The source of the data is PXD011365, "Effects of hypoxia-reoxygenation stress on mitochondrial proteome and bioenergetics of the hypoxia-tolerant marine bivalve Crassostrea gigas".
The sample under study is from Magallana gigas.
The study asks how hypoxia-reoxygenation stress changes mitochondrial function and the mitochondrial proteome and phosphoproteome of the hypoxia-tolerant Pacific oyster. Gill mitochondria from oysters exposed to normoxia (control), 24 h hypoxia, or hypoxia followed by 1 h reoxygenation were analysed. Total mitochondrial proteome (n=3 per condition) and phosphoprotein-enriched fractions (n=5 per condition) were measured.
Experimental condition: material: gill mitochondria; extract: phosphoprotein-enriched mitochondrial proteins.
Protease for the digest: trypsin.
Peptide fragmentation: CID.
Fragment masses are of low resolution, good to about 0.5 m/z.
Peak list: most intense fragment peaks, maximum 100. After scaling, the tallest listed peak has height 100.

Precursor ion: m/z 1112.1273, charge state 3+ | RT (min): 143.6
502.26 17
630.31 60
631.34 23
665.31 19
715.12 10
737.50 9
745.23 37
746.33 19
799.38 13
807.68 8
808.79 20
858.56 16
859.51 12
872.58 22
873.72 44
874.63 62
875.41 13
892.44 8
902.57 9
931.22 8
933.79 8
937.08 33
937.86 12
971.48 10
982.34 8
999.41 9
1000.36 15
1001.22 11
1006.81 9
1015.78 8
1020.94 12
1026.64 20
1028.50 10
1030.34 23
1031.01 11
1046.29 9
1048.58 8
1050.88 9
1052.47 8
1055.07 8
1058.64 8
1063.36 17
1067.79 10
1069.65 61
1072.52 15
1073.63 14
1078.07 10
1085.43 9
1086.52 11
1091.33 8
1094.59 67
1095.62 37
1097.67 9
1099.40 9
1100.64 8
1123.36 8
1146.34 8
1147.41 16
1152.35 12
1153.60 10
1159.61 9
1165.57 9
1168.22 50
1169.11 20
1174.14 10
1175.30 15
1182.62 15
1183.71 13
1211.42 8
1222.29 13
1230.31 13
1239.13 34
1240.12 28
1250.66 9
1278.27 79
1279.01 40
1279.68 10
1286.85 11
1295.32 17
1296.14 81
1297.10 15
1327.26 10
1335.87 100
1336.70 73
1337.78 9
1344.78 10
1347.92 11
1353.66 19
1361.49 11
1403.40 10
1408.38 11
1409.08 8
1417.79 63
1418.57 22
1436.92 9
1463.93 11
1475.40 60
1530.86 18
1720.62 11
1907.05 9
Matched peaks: 502.26 -> b4 | 630.31 -> y5 | 631.34 -> y5 M+1 | 665.31 -> b5 | 715.12 -> y12 2+ | 745.23 -> y6 | 746.33 -> y6 M+1 | 807.68 -> y13 2+ | 858.56 -> y7 | 872.58 -> y14 2+ | 937.08 -> y15 2+ | 971.48 -> y8 | 982.34 -> b8-H2O | 1000.36 -> b8 | 1001.22 -> b8 M+1 | 1028.50 -> y9 | 1030.34 -> y17 2+ | 1094.59 -> y18 2+ | 1147.41 -> b9 | 1168.22 -> y19 2+ | 1182.62 -> b19 2+ | 1239.13 -> b20 2+ | 1278.27 -> y21 2+ | 1335.87 -> y22 2+ | 1720.62 -> b14
Proposed sequence: (+42.01)-SEQDYDGYM(+15.99)EGEEEWDREGLLDPAWEK
Confidence in the match: 0.99
Modifications: acetylation on the N-terminus and oxidation on M9 | Monoisotopic mass: 3333.3568 Da | Intensity explained: 36% | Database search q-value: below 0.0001 | Precursor neutral mass: 3333.360 Da